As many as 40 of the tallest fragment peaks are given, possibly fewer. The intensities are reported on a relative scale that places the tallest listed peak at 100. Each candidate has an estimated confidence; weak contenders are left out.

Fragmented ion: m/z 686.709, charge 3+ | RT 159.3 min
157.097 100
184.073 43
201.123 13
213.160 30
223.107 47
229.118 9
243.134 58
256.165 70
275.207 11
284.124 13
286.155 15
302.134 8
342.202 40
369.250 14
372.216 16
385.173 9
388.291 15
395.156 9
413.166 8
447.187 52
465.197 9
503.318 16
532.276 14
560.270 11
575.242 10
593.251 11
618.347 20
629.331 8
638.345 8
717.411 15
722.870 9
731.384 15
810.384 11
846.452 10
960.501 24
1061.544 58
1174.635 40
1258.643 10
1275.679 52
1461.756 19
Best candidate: (+43.01)-LVLEVWTLTNEVDDLKK
ID confidence: very likely
Calculated mass: 2057.1045 Da; Intensity explained: 71%; Bond coverage: 14 of 16; Protein match: Leucine-rich repeat-containing protein DDB_G0290503 isoform X1 (LOC106569441, A0ABM3CUI0); Species: Salmo salar; Order taken from the database: E4-V5
Assignments:
157.097 100 b1
184.073 43 ?
201.123 13 int(EV-CO)
213.160 30 int(VL)
223.107 47 ?
229.118 9 int(EV)
243.134 58 int(LE)
256.165 70 b2
275.207 11 y2
284.124 13 ?
286.155 15 int(VW)
302.134 8 ?
342.202 40 int(VLE)
369.250 14 b3
372.216 16 ?
385.173 9 ?
388.291 15 y3
395.156 9 ?
413.166 8 ?
447.187 52 ?
465.197 9 ?
503.318 16 y4
532.276 14 ?
560.270 11 ?
575.242 10 ?
593.251 11 ?
618.347 20 y5
629.331 8 y11-H2O++
638.345 8 y11++
717.411 15 y6
722.870 9 y12-NH3++
731.384 15 y12++
810.384 11 ?
846.452 10 y7
960.501 24 y8
1061.544 58 y9
1174.635 40 y10
1258.643 10 y11-NH3
1275.679 52 y11
1461.756 19 y12

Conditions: The analysed material came from Salmo salar. Digestion protease: trypsin. For these measurements the instrument was Q Exactive.